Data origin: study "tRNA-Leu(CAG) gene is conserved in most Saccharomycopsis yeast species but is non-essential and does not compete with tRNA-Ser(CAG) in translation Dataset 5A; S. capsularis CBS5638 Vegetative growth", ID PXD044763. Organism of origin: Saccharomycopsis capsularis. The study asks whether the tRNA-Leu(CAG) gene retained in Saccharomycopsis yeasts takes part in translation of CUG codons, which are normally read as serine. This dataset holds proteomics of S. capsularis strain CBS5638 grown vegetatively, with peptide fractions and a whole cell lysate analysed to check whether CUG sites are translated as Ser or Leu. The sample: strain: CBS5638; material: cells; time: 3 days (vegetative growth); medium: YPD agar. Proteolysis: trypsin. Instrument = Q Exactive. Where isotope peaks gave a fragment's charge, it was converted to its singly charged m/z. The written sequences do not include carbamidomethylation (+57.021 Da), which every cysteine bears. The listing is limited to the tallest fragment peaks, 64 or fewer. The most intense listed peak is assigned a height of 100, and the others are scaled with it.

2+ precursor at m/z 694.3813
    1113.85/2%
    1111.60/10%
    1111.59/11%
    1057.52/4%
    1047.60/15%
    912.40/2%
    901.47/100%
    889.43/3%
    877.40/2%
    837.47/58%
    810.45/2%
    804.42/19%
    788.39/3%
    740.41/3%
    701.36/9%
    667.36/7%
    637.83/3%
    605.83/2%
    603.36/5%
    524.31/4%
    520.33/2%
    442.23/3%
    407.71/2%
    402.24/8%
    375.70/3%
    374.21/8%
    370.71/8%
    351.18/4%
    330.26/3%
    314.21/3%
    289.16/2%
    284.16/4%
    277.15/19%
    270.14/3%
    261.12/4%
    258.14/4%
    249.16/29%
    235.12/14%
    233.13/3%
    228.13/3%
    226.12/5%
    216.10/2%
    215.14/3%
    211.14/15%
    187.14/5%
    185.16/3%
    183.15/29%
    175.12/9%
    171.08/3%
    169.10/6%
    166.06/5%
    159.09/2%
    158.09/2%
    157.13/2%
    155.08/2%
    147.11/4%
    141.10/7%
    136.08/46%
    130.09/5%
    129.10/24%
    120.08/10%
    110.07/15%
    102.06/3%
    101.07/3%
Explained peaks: immonium H (110.07), immonium F (120.08), immonium Y (136.08), y1-NH3 (158.09), y1 (175.12), internal PL-CO (183.15), internal PL (211.14), internal YP-CO (233.13), internal PH (235.12), a2 (249.16), internal YP (261.12), b2 (277.15), b3 (374.21), y4 (520.33), y5-CH4SO (603.36), y10-CH4SO++ (605.83), y10++ (637.83), y5 (667.36), y6-CH4SO (740.41), y6 (804.42), y7-CH4SO (837.47), y7 (901.47), y9-CH4SO (1047.60), y9 (1111.60)
Best hit: IYPLPHM[Oxidation]FVVR
Confidence: firm, 99%
Modifications: oxidation on M7
Precursor error: -0.1 ppm
Share of listed intensity explained: 71%
Backbone bonds with an ion: 8 of 10
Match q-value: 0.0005
From protein: Succinate dehydrogenase [ubiquinone] iron-sulfur subunit, mitochondrial (DASC09_049150, A0AAV5QSM2)
Protein positions: 115-125
Stretches of unproven order: F8-V10